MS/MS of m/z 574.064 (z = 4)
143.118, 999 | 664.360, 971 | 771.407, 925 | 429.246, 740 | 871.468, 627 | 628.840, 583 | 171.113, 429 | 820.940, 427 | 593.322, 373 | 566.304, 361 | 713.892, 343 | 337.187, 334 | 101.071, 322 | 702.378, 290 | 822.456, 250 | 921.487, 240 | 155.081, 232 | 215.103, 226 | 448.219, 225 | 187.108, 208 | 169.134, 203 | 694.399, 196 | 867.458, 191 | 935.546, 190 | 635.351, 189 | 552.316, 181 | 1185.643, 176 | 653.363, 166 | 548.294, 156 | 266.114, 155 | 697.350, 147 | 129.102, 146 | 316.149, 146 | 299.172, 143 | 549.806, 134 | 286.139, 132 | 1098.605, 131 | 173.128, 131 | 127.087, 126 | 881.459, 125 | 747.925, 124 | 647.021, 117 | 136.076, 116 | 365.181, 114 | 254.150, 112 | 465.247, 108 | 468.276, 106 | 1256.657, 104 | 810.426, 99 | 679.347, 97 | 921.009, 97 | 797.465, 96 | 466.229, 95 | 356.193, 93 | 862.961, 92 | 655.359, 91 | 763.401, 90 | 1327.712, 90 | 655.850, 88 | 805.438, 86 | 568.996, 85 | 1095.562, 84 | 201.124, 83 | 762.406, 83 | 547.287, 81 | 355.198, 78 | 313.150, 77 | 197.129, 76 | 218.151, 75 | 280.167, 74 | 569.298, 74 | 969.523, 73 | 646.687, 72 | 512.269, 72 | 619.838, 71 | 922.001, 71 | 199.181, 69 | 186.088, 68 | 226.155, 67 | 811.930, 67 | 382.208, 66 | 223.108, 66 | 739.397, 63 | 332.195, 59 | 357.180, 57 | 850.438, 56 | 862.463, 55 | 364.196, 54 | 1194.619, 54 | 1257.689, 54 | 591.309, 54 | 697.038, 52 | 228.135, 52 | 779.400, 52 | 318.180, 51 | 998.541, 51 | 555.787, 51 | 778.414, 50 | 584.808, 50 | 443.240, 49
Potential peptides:
1. AVQGPVTVDVAASYLQKHPNAK, probability 99%
Mods: none | Explained intensity: 76% | Source protein: Glucosamine-6-phosphate deaminase (nagB, B2UN29) | Location: 271-292 | Protein's organism: Akkermansia muciniphila | Precursor neutral mass: 2292.227 Da | Order taken from the database: A1-V2, A21-K22
Fragment ions: 218.151 is y2, 332.195 is y3, 429.246 is y4, 566.304 is y5, 694.399 is y6, 822.456 is y7, 935.546 is y8, 468.276 is y8++, 1098.605 is y9, 549.806 is y9++, 1185.643 is y10, 593.322 is y10++, 628.840 is y11++, 1327.712 is y12, 664.360 is y12++, 443.240 is y12+++, 713.892 is y13++, 771.407 is y14++, 820.940 is y15++, 871.468 is y16++, 921.009 is y17++, 969.523 is y18++, 646.687 is y18+++, 171.113 is b2, 299.172 is b3, 356.193 is b4, 552.316 is b6, 653.363 is b7, 867.458 is b9, 129.102 is y1-H2O, 201.124 is y2-NH3, 805.438 is y7-NH3, 584.808 is y10-NH3++, 619.838 is y11-H2O++, 655.359 is y12-H2O++, 655.850 is y12-NH3++, 762.406 is y14-H2O++, 811.930 is y15-H2O++, 862.463 is y16-H2O++, 862.961 is y16-NH3++, 635.351 is b7-H2O, 850.438 is b9-NH3, 143.118 is a2, 127.087 is internal GP-CO, 155.081 is internal GP, 169.134 is internal PV-CO, 186.088 is internal QG, 187.108 is internal VD-CO, 197.129 is internal PV, 215.103 is internal VD, 228.135 is internal VQ, 254.150 is internal GPV, 286.139 is internal DVA, 316.149 is internal TVD, 355.198 is internal GPVT, 357.180 is internal DVAA, 382.208 is internal VQGP, 512.269 is internal PVTVD, 101.071 is immonium Q, 136.076 is immonium Y, 647.021 is y18+++ M+1

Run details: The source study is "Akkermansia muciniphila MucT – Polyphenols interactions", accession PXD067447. The sample analysed here came from Akkermansia muciniphila ATCC BAA-835. Experimental condition: strain: MucT (ATCC BAA-835); material: cells; medium: basal medium; treatment: vehicle control; time: 21 h. Digest: trypsin. Fragment spectra were generated by HCD and measured on Orbitrap Exploris 480.